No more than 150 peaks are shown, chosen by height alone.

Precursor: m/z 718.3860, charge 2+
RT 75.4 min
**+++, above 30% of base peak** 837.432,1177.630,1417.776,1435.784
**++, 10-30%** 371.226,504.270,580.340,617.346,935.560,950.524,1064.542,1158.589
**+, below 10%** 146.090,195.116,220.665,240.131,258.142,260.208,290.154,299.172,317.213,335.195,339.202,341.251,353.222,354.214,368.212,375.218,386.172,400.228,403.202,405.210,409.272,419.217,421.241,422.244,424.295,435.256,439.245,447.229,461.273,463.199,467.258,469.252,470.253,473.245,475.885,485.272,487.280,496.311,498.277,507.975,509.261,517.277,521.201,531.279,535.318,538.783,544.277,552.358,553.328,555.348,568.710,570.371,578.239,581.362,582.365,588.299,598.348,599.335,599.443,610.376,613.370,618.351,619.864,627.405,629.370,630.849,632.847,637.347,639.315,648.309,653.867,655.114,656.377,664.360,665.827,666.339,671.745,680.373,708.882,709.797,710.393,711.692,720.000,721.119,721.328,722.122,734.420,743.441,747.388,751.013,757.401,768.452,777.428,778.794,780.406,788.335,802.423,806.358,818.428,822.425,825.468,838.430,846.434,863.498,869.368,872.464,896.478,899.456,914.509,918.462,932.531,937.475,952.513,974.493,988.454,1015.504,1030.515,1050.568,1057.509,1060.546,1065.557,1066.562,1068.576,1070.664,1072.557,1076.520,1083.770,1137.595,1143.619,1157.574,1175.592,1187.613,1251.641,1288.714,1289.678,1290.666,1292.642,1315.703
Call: EKLNIGYIEDLK via the M+1 peak [0.90]
Elemental formula: C65H107N15O21
Calculated monoisotopic mass: 1433.7766 Da
Matched intensity: 42%
Source protein: Plasminogen activator inhibitor 2 (SERPINB2, P05120)
Position in protein: 239-250
Organism: Homo sapiens
Precursor neutral mass: 1434.757 Da (M+1 peak)
Order not fixed by the main ion series: E1-K2, L11-K12
Assignments: b2-H2O at 240.131 | b2 at 258.142 | b3-H2O at 353.222 | b3 at 371.226 | y3 at 375.218 | y7^2 at 419.217 | b4-H2O at 467.258 | b4 at 485.272 | y4 at 504.270 | b5-H2O at 580.340 | b10^2 at 588.299 | b5 at 598.348 | y5-H2O at 599.335 | y5 at 617.346 | y5 isotope at 618.351 | precursor-H2O^2 at 708.882 | y6 at 780.406 | b7 at 818.428 | y7 at 837.432 | y7 isotope at 838.430 | b8-NH3 at 914.509 | y8 at 950.524 | b9 at 1060.546 | y9 at 1064.542 | b10-H2O at 1157.574 | b10-NH3 at 1158.589 | b10 at 1175.592 | y10 at 1177.630 | y11-NH3 at 1288.714

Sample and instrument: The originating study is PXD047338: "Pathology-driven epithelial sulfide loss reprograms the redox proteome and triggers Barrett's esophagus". The sample originates from Homo sapiens. Sample conditions: material: esophageal biopsy. Proteins were cut into peptides with trypsin. These spectra were measured on timsTOF Pro 2.